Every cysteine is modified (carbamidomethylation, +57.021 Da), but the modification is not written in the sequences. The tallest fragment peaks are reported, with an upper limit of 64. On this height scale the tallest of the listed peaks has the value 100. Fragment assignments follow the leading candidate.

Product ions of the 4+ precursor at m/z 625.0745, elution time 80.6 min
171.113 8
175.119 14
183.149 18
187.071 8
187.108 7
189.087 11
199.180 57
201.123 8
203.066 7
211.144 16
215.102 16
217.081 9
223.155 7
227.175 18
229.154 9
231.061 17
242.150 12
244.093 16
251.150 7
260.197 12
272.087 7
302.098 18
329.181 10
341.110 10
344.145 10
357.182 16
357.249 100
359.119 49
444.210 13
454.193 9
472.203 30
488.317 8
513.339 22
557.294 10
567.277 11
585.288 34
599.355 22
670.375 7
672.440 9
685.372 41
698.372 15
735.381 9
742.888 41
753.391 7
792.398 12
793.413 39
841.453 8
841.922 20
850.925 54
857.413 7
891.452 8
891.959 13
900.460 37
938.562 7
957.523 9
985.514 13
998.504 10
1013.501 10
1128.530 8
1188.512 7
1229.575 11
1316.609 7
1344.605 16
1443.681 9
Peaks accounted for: 171.113 -> internal GI | 183.149 -> internal PL-CO | 187.071 -> internal DA | 187.108 -> internal VD-CO | 189.087 -> internal DT-CO | 199.180 -> a2 | 203.066 -> internal DD-CO | 211.144 -> internal PL | 215.102 -> internal VD | 217.081 -> internal DT | 227.175 -> b2 | 231.061 -> internal DD | 242.150 -> internal AGI | 244.093 -> internal DAG | 260.197 -> y2 | 302.098 -> internal DDA | 344.145 -> internal LDD | 357.249 -> y3 | 359.119 -> internal DDAG | 513.339 -> y5 | 557.294 -> a6 | 567.277 -> b6-H2O | 585.288 -> b6 | 599.355 -> y11²⁺ | 670.375 -> a7 | 685.372 -> y13²⁺ | 698.372 -> b7 | 742.888 -> y14²⁺ | 793.413 -> y15²⁺ | 841.922 -> y16-H2O²⁺ | 850.925 -> y16²⁺ | 891.452 -> y17-H2O²⁺ | 891.959 -> y17-H2O²⁺ iso1 | 900.460 -> y17²⁺ | 985.514 -> y19²⁺ | 1128.530 -> b11
Match: LLDDAGIVDTN(deam)GDGVREKDGVPLK (confidence 99%)
Protein: Peptide/opine/nickel uptake family ABC transporter, periplasmic substrate-binding protein (SPO2814, Q5LPN4) | Location: 378-401 | Organism: Ruegeria pomeroyi | Precursor neutral mass: 2496.269 Da | Stretches of unproven order: D3-A5, G12-D13, G14-D19, G20-V21, L23-K24

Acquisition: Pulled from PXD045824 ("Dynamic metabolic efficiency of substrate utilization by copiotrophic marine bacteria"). Species listed for the study: Alteromonas macleodii and Ruegeria pomeroyi DSS-3. Recorded for this sample: strain: DSS-3; material: cells; medium: acetate. Proteins were cut into peptides with trypsin. Which instrument? Orbitrap Fusion.